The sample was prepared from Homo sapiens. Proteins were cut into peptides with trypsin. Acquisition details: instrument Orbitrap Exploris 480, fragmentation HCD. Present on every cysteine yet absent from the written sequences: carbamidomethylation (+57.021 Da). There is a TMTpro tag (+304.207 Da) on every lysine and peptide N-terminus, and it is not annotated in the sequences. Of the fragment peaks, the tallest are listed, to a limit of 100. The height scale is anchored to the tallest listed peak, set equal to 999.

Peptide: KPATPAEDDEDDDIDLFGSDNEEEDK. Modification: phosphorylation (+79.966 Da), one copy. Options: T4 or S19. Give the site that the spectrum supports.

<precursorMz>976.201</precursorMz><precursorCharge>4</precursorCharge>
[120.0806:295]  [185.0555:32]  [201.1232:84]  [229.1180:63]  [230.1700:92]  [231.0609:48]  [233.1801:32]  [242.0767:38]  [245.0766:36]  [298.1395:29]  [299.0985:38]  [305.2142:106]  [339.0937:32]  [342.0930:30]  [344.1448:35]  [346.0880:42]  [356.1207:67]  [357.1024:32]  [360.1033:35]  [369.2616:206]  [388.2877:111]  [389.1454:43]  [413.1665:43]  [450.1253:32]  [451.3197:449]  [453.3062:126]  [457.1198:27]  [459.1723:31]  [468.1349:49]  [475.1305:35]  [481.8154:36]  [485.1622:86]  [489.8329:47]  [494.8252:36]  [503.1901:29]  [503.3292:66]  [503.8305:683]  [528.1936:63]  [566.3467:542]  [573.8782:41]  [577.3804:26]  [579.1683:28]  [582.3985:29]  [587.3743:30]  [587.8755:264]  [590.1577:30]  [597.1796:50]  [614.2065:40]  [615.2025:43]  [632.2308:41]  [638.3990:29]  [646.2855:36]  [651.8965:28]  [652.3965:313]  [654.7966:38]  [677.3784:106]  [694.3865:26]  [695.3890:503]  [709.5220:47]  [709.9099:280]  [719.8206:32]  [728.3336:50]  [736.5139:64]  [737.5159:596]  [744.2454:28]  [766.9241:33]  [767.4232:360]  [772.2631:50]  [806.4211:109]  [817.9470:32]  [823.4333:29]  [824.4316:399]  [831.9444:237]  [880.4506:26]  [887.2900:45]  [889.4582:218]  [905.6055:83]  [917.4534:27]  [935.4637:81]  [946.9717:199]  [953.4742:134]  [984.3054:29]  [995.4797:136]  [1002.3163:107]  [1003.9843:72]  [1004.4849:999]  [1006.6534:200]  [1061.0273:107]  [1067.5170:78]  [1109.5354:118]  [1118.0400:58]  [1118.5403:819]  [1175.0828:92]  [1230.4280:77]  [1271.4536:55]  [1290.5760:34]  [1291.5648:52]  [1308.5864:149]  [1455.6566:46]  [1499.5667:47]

b4^2+ at 503.8305, b13^2+ at 1004.4849 and b15^2+ at 1118.5403 can be explained by S19 but not by T4. The peptide is KPATPAEDDEDDDIDLFGS[Phospho]DNEEEDK, with the modification on S19.

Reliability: 99%
Fragment ions:
* 120.0806 = Imm-F
* 201.1232 = int DI-28
* 229.1180 = int DI
* 231.0609 = int DD
* 245.0766 = int ED
* 298.1395 = int PAE
* 305.2142 = whole tag
* 342.0930 = int EDD-18
* 344.1448 = int DDI
* 346.0880 = int DDD
* 360.1033 = int EDD
* 369.2616 = b1^2+
* 413.1665 = int PAED
* 451.3197 = y1
* 453.3062 = b3^2+
* 459.1723 = int DDDI
* 475.1305 = int DDED
* 494.8252 = b4-18^2+
* 503.8305 = b4^2+
* 528.1936 = int PAEDD
* 566.3467 = y2
* 587.8755 = b6^2+
* 652.3965 = b7^2+
* 654.7966 = y9-98^2+
* 677.3784 = y3-18
* 695.3890 = y3
* 709.5220 = a1
* 709.9099 = b8^2+
* 728.3336 = y10-98^2+
* 737.5159 = b1
* 767.4232 = b9^2+
* 806.4211 = y4-18
* 823.4333 = b10-17^2+
* 824.4316 = y4
* 831.9444 = b10^2+
* 880.4506 = b11-18^2+
* 889.4582 = b11^2+
* 905.6055 = b3
* 935.4637 = y5-18
* 946.9717 = b12^2+
* 953.4742 = y5
* 995.4797 = b13-18^2+
* 1004.4849 = b13^2+
* 1006.6534 = b4
* 1061.0273 = b14^2+
* 1067.5170 = y6
* 1109.5354 = b15-18^2+
* 1118.5403 = b15^2+
* 1175.0828 = b16^2+
* 1308.5864 = y9-98
* 1455.6566 = y10-98